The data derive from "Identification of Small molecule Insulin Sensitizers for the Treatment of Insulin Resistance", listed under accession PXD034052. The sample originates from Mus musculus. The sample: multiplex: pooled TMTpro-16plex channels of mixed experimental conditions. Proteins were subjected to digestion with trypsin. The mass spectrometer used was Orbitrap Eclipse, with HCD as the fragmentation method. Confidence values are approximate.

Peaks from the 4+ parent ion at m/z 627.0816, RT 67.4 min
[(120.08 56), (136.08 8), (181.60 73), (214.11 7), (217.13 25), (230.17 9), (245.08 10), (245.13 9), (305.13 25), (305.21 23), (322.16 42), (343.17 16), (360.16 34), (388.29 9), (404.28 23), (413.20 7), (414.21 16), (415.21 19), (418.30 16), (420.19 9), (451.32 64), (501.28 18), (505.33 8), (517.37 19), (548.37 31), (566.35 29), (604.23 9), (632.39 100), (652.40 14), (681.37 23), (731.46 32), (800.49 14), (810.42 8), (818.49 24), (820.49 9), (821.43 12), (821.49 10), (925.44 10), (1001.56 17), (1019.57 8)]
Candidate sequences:
1) (+304.21)-VLDVSNSFAVPFDEDDK(+304.21) [99%]
Mods: a TMTpro tag on the N-terminus and a TMTpro tag on K17; Elemental formula: C100[13C]14H175N21[15N]4O37; Calculated monoisotopic mass: 2504.2932 Da; Precursor error: +1.6 ppm; Matched intensity: 61%; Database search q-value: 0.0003; Protein's organism: Mus musculus; Observed mass: 2504.297 Da; Order not shown by the fragments: N6-S7, F8-F12
Annotation: y1 +K(+304.21) (451.32), y2 +D (566.35), y3 +D (681.37), y4 +E (810.42), y5 +D (925.44), b1 +(+304.21)-V (404.28), b2 +L (517.37), b3 +D (632.39), b4 +V (731.46), b5 +S (818.49), b7 +NS (1019.57), b5-H2O (800.49), b7-H2O (1001.56), int PF-CO (217.13), int DE (245.08), int PF (245.13), int PFD (360.16), int NSFA (420.19), int PFDED (604.23), imm(F) (120.08), whole tag (305.21)